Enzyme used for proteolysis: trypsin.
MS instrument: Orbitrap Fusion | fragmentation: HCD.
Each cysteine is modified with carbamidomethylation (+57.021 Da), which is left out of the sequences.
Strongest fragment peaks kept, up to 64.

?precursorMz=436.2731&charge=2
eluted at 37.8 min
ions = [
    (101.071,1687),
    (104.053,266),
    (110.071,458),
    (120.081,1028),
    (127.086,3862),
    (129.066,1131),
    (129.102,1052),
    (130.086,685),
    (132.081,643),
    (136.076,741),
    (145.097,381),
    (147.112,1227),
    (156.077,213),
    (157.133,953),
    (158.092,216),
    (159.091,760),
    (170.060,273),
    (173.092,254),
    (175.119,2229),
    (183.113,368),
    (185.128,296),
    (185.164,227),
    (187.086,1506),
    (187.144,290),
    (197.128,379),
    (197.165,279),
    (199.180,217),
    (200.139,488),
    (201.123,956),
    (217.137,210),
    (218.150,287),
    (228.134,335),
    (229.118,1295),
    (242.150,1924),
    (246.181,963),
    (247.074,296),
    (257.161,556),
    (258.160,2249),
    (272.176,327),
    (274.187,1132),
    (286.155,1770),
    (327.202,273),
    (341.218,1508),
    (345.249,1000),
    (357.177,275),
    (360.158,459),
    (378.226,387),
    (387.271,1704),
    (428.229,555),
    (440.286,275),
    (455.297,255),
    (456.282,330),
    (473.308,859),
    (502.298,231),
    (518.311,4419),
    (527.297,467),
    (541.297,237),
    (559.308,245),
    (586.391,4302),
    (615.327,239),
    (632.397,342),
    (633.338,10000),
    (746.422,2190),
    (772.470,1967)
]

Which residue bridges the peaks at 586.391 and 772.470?
Between the peaks lies a gap of 186.079, matching tryptophan (W), for which the residue mass is 186.079.

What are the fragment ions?
147.11 = y1, 246.18 = y2, 345.25 = y3, 473.31 = y4, 586.39 = y5, 772.47 = y6, 286.16 = b2, 527.30 = b4, 129.10 = y1-H2O, 130.09 = y1-NH3, 455.30 = y4-H2O, 456.28 = y4-NH3, 378.23 = y6-NH3^2, 258.16 = a2, 327.20 = internal QVV, 341.22 = internal IQV, 428.23 = internal WIQ, 440.29 = internal IQVV, 101.07 = imm. Q, 159.09 = imm. W

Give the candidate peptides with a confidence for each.
VWIQVVK
Probability: 99%

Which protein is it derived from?
Quercetin 2,3-dioxygenase (yhhW, P58116), residues 183 to 189.

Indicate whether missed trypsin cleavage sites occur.
The peptide contains none.

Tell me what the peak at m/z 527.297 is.
The peak at m/z 527.297 is assigned to b4, which represents the first 4 residues (VWIQ), charge 1+.